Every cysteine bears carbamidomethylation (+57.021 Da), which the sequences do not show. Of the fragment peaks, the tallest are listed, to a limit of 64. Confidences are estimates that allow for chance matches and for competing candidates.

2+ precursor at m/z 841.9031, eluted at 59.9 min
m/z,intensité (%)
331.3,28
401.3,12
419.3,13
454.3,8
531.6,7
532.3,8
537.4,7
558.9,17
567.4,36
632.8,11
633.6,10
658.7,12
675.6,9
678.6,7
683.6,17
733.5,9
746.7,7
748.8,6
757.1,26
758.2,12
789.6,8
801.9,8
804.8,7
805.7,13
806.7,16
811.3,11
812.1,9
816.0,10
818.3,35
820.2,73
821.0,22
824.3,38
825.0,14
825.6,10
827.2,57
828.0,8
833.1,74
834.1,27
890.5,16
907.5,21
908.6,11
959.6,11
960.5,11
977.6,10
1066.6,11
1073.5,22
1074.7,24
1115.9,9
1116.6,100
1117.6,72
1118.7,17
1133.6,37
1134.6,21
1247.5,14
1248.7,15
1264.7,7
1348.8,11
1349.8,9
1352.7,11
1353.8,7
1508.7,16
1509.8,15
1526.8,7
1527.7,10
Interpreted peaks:
331.3 → y2 +RR
675.6 → y5 +SQE
907.5 → y7 +TM
454.3 → y7^2
1133.6 → y9 +PE
567.4 → y9^2
1264.7 → y10 +M
632.8 → y10^2
683.6 → y11^2 +T
757.1 → y12^2 +F
806.7 → y13^2 +V
419.3 → b4
1352.7 → b12
1508.7 → b13 +R
890.5 → y7-NH3
1116.6 → y9-NH3
401.3 → b4-H2O
532.3 → b5-H2O
833.1 → prec-H2O^2
908.6 → y7 13C
1117.6 → y9-NH3 13C
1134.6 → y9 13C
1353.8 → b12 13C
1509.8 → b13 13C
Rank 1: AVFTMPETMSQERR (99%)
Modifications: none
Molecular formula: C70H115N21O23S2
Calculated mass: 1681.7916 Da
Matched intensity: 49%
Bonds covered: 9 of 13
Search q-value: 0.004
Protein match: Cysteine synthase (cysK, P63870)
Position in protein: 92-105
Organism: Staphylococcus aureus
Observed mass: 1681.792 Da
Residues whose order the peaks leave open: P6-E7, T8-M9, S10-E12

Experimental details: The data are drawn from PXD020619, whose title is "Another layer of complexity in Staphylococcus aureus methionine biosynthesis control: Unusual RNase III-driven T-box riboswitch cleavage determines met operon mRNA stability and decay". The origin of the sample is Staphylococcus aureus subsp. aureus str. Newman. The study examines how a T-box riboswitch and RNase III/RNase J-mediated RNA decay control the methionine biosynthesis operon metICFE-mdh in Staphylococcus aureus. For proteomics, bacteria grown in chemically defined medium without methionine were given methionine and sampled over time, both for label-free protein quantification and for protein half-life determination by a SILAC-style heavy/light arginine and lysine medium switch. Conditions of this sample: strain: Newman; material: cells; medium: chemically defined medium without methionine; treatment: methionine addition after methionine deprivation; dose: 10 mM methionine; time: 240 min after methionine addition; method: Orbitrap Elite, label-free. The proteins had been digested by trypsin. Tandem mass spectra were obtained by CID. Low-resolution MS/MS; allow 0.5 m/z on fragment masses.